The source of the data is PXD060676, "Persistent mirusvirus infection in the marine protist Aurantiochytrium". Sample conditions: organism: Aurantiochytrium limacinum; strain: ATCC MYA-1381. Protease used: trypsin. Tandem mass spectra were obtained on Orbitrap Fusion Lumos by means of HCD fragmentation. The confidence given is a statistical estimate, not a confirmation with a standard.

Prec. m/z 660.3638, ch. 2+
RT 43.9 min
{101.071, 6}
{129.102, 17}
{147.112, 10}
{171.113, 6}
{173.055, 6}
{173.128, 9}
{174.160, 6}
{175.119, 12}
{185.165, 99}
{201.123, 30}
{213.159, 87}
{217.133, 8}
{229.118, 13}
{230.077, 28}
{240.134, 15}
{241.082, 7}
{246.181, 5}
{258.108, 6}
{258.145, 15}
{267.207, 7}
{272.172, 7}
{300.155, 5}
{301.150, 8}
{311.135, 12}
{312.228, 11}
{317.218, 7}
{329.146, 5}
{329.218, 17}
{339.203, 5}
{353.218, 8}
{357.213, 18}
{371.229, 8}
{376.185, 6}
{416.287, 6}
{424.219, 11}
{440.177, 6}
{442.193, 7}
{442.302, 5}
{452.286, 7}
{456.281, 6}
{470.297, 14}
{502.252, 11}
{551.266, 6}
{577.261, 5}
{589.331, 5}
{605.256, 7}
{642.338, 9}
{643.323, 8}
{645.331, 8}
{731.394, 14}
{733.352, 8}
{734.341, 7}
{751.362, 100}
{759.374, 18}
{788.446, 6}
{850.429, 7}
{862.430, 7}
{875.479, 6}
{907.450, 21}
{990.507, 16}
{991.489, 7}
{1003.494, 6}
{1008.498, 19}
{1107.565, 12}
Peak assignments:
  147.11 y(1)
  424.22 y(3)
  751.36 y(6)
  376.19 y(6)^2+
  850.43 y(7)
  907.45 y(8)
  1008.50 y(9)
  1107.57 y(10)
  213.16 b(2)
  312.23 b(3)
  470.30 b(5)
  129.10 y(1)-H2O
  733.35 y(6)-H2O
  734.34 y(6)-NH3
  452.29 b(5)-H2O
  185.17 a(2)
  442.30 a(5)
  173.13 internal VT-CO
  201.12 internal VT
  240.13 internal VTG-H2O
  258.11 internal E[+14.0157]N
  258.15 internal VTG
  357.21 internal VTGV
  371.23 internal IVTG
  442.19 internal PSE[+14.0157]N
  605.26 internal PSE[+14.0157]NY
Interpretation: VIVTGVPSE[+14.0157]NYK - probable
Molecular formula: C60H98N14O19
Precursor error: -0.2 ppm
Bonds covered: 7 of 11
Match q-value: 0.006
Order not shown by the fragments: V1-I2, P7-E9, N10-Y11